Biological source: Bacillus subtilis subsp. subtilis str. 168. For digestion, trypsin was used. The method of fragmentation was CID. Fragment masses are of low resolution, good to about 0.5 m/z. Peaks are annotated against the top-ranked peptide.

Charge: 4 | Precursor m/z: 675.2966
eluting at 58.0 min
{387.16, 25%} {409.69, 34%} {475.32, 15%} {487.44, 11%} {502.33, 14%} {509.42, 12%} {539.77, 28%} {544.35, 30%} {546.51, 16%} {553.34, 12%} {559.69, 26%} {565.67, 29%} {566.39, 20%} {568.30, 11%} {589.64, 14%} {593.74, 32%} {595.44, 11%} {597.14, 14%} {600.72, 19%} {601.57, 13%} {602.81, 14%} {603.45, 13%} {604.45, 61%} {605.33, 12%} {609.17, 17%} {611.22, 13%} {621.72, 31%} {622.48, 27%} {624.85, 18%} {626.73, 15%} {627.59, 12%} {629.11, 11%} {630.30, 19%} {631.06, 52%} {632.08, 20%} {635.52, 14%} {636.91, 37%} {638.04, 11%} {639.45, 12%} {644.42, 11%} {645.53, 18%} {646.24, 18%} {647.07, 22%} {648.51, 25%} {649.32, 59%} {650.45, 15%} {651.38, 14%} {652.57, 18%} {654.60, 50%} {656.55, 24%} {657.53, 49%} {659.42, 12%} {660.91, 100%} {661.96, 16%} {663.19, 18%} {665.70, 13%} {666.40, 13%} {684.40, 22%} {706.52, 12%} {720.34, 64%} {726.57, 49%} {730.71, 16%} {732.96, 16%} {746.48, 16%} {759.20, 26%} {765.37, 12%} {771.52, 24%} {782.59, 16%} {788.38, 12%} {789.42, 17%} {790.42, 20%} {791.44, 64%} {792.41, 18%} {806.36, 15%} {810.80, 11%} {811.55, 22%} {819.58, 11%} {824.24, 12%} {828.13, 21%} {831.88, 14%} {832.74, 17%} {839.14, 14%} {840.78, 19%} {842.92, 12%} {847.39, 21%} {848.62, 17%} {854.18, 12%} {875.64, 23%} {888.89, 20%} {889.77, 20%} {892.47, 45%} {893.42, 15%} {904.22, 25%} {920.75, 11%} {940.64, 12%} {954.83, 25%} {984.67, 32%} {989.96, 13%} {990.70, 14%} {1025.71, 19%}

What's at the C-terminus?
Cysteine [C].

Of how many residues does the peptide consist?
23 residues long.

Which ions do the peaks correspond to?
y3: 387.16
b7(2+): 409.69
y4: 502.33
b5: 566.39
b10(2+): 604.45
b16(3+): 636.91
y5: 649.32
y5 isotope: 650.45
b11(2+): 660.91
y6: 720.34
b12(2+): 726.57
y13(2+): 746.48
b13(2+) or a7: 790.42
y7: 791.44
y7 isotope: 792.41
b14(2+): 847.39
y15(2+): 875.64
y8: 892.47
y8 isotope: 893.42
b15(2+): 904.22
b18(2+): 1025.71

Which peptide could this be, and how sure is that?
- HEIEGHDMEEIMKNLTAAFDAHC[Carbamidomethyl] 0.99

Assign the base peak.
m/z 660.91 is identified as b11(2+), representing the first 11 residues (HEIEGHDMEEI), charge 2+.

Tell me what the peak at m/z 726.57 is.
mz=726.57; ion=b12(2+); description=the first 12 residues (HEIEGHDMEEIM), charge 2+